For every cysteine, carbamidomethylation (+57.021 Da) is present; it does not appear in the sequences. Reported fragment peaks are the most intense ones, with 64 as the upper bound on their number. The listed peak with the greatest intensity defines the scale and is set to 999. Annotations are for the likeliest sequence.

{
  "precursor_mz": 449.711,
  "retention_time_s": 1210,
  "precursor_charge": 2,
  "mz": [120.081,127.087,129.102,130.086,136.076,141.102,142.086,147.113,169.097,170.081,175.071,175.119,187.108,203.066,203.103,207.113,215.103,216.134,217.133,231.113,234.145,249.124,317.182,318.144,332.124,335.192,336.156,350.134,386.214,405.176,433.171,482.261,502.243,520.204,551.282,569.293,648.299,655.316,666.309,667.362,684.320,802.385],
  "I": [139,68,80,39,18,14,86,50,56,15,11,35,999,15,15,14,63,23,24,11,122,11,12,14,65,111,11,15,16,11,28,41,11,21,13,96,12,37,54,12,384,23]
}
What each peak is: 120.08 imm. F, 129.10 y1-H2O, 130.09 y1-NH3, 147.11 y1, 175.07 internal DS-CO, 187.11 a2, 203.07 internal DS, 215.10 b2, 216.13 y2-H2O, 231.11 internal FT-H2O, 234.15 y2, 249.12 internal FT, 317.18 y3-H2O, 318.14 internal SFT-H2O, 332.12 internal DSF-H2O, 335.19 y3, 336.16 internal SFT, 350.13 internal DSF, 482.26 y4, 551.28 y5-H2O, 569.29 y5, 666.31 y6-H2O, 684.32 y6
Proposed sequence: DVDSFTSK
Confidence: very high, 99%
Close rivals: none
Modified residues: none
Molecular formula: C38H59N9O16
Monoisotopic mass: 897.4080 Da
Share of listed intensity explained: 82%
Observed mass: 897.407 Da
Residues the ladder does not order: D1-V2

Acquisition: Percoll-gradient chloroplasts from rosette leaves; lysis with PreOmics iST buffer, S-trap trypsin digestion; nanoLC (EASY-nLC 1200, Aurora 25 cm C18, 160 min gradient) on Q Exactive HF, positive ESI, data-dependent top-12 MS/MS; label-free quantification. Experimental condition: organism: Arabidopsis thaliana; strain: Col-0; material: purified chloroplasts from rosette leaves; time: about 9 weeks after sowing; medium: potting mix, short day (10 h light); extract: PreOmics iST lysis, S-trap tryptic digest. The proteins were cleaved with trypsin. Mass spectrometer: Q Exactive HF. Fragmentation method: HCD.